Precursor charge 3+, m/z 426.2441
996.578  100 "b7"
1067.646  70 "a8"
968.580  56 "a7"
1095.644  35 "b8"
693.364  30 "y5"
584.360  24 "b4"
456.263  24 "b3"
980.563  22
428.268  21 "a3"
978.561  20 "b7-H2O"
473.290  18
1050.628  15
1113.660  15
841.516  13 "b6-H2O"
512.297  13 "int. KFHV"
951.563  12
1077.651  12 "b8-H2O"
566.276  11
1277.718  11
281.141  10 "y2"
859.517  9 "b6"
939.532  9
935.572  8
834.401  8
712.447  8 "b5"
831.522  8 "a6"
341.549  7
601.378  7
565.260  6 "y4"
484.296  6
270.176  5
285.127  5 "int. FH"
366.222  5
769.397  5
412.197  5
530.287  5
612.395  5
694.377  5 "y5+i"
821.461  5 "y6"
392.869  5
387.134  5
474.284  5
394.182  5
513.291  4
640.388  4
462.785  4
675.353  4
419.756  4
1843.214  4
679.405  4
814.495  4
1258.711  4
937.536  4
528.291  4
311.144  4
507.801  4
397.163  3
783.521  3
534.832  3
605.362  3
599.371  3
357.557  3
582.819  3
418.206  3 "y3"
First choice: RLWKKFHVY (99%)
Mods: none; Monoisotopic mass: 1275.7240 Da; Error: -10.6 ppm; Explained intensity: 64%; Protein's organism: Homo sapiens; Order not fixed by the main ion series: R1-W3

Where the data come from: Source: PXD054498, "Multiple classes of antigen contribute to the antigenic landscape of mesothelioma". The biological source of the sample is Homo sapiens. Experimental condition: material: pleural effusion cells; clinical group: epithelioid malignant pleural mesothelioma; extract: HLA class I peptides (W6/32 immunoprecipitation). Protease digestion: not performed. Note that the instrument was Bruker Daltonics timsTOF series.